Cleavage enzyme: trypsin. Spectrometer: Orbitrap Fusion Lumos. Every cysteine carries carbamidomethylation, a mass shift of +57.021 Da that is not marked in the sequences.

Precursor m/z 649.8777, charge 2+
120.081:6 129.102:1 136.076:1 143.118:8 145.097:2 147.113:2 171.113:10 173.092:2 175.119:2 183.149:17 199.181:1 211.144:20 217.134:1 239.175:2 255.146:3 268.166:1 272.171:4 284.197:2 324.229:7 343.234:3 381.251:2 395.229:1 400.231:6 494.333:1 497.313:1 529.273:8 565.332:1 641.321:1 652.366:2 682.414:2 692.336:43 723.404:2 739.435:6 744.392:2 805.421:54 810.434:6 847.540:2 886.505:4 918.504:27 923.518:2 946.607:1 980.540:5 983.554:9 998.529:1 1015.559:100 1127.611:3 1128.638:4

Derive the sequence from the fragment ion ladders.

The precursor ion (m/z 649.8777, charge 2+) has a neutral mass of 1297.741 Da.

y ions read from the C-terminal end; the starting point is water plus a proton (19.018):
y1 175.119: +156.101 = R
y2 272.171: +97.052 = P
y3 400.231: +128.060 = Q
y4 529.273: +129.042 = E
y5 692.336: +163.063 = Y
y6 805.421: +113.085 = L/I
y7 918.504: +113.083 = L/I
y8 1015.559: +97.055 = P
y9 1128.638: +113.079 = L/I
Between the last y ion and the whole peptide (MH+): 170.11 = a gap that fits A + V, or G + L/I (order open)

b ladder, starting at 1.007 for a proton, read from the N-terminus:
b2 171.113: +170.106 = a gap that fits A + V, or G + L/I (order open)
b3 284.197: +113.084 = L/I
b4 381.251: +97.054 = P
b5 494.333: +113.082 = L/I

From these steps alone: <170.106>LPLLYEQPR. Read L as L or I.

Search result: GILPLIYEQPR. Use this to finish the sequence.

GI weighs 170.106, for the gap of 170.106.
The whole peptide comes to 1297.739 Da, against 1297.741 measured.

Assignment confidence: high, 99%
Assignments: 136.08 = imm. Y; 143.12 = a2; 171.11 = b2; 175.12 = y1; 183.15 = int LP-CO; 211.14 = int LP; 255.15 = y2-NH3; 272.17 = y2; 284.20 = b3; 324.23 = int ILP; 381.25 = b4; 400.23 = y3; 494.33 = b5; 529.27 = y4; 692.34 = y5; 744.39 = int PLIYEQ; 805.42 = y6; 918.50 = y7; 998.53 = y8-NH3; 1015.56 = y8; 1128.64 = y9
Apparently also in the isolation window: TAFGLSASGLFTK [z=2] - 147.11 = y1; 173.09 = b2; 395.23 = y3; 565.33 = y5; 652.37 = y6; 723.40 = y7; 810.43 = y8; 923.52 = y9; 980.54 = y10; 1127.61 = y11